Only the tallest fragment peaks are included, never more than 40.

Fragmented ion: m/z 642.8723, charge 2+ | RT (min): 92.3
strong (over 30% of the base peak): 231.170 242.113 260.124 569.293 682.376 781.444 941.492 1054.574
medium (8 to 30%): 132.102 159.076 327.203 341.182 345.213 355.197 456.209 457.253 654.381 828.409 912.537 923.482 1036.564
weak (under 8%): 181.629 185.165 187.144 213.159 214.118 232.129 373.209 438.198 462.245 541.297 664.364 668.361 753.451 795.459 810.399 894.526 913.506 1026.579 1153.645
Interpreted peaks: 132.102 (y1 +L), 231.170 (y2 +V), 912.537 (y8), 159.076 (b2 +TG), 260.124 (b3 +T), 373.209 (b4 +I), 828.409 (b8), 941.492 (b9 +I), 1054.574 (b10 +L), 1153.645 (b11 +V), 213.159 (y2-18), 894.526 (y8-18), 242.113 (b3-18), 355.197 (b4-18), 810.399 (b8-18), 923.482 (b9-18), 462.245 (b9-18(2+)), 1036.564 (b10-18), 232.129 (a3), 345.213 (a4), 1026.579 (a10), 341.182 (int. PDK), 456.209 (int. PDKD), 569.293 (int. PDKDI), 682.376 (int. PDKDIL)
Proposed sequence: TGTIPDKDILVL
Confidence in the match: 0.99
Next best: -
Formula: C58H101N13O19 | Monoisotopic mass: 1283.7337 Da | Protein's organism: Arabidopsis thaliana | Measured neutral mass: 1283.730 Da | Residues whose order the peaks leave open: T1-G2, P5-D8

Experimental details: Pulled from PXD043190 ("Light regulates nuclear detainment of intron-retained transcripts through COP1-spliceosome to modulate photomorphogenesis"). The biological material was derived from Arabidopsis thaliana. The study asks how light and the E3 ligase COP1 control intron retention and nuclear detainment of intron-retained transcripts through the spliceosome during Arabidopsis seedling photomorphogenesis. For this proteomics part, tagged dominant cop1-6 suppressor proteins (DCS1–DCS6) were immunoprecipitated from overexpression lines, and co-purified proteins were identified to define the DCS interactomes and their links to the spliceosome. The sample: genotype: DCS2 overexpression (YFP tag); treatment: immunoprecipitation bait DCS2 (YFP tag). Enzyme used for proteolysis: trypsin. Fragmentation was carried out by HCD, with Orbitrap Fusion as the instrument.